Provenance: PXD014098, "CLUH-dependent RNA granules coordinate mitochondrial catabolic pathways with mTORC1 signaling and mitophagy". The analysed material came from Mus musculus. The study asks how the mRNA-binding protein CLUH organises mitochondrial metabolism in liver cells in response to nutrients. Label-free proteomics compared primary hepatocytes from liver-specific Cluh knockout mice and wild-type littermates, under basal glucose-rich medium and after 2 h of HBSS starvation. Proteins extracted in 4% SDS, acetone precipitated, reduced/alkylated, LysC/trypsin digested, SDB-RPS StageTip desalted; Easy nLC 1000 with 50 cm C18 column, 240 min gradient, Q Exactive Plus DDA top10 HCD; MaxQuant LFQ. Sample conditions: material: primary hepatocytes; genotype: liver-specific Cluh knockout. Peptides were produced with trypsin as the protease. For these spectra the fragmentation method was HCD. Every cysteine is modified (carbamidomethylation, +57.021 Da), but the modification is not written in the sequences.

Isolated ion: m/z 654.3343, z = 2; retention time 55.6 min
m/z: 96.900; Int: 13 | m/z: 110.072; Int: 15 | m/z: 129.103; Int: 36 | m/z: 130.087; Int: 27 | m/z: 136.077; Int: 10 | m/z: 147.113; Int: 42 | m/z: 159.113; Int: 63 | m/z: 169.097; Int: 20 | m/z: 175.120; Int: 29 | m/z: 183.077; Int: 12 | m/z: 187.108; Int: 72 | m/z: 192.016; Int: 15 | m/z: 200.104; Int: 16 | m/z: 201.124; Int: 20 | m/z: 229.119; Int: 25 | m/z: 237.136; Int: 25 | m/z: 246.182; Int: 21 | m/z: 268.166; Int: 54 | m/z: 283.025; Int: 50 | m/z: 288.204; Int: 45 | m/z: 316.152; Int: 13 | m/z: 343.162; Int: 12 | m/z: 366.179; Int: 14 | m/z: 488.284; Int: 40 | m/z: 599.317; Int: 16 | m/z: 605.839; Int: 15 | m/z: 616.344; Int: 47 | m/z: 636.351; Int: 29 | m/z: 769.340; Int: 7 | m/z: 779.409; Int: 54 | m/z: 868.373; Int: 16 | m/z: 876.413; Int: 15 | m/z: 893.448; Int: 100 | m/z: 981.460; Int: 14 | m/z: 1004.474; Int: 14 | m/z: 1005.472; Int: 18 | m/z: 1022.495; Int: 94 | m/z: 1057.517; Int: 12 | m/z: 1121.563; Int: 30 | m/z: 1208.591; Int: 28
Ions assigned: y1 +K at 147.113, y2 +V at 246.182, y4 +NQ at 488.284, y5 +Q at 616.344, y6 +Y at 779.409, y7 +N at 893.448, y8 +Q[Deamidated] at 1022.495, y9 +V at 1121.563, y10 +S at 1208.591, b2 +VS at 187.108, y1-18 at 129.103, y1-17 at 130.087, y5-17 at 599.317, y7-17 at 876.413, y8-17 at 1005.472, b2-18 at 169.097, b3-18 at 268.166, a2 at 159.113, int. VQ[Deamidated]-28 at 201.124, int. VQ[Deamidated] at 229.119, int. SVQ[Deamidated] at 316.152, int. VQ[Deamidated]N at 343.162, imm(Y) at 136.077
Putative peptide: VSVQ[Deamidated]NYQNQVK (firm)
Modified residues: deamidation on Q4
Chemical formula: C56H90N16O20
Error: +1.8 ppm
Matched intensity: 71%
Bonds covered: 9 of 10
Precursor neutral mass: 1306.654 Da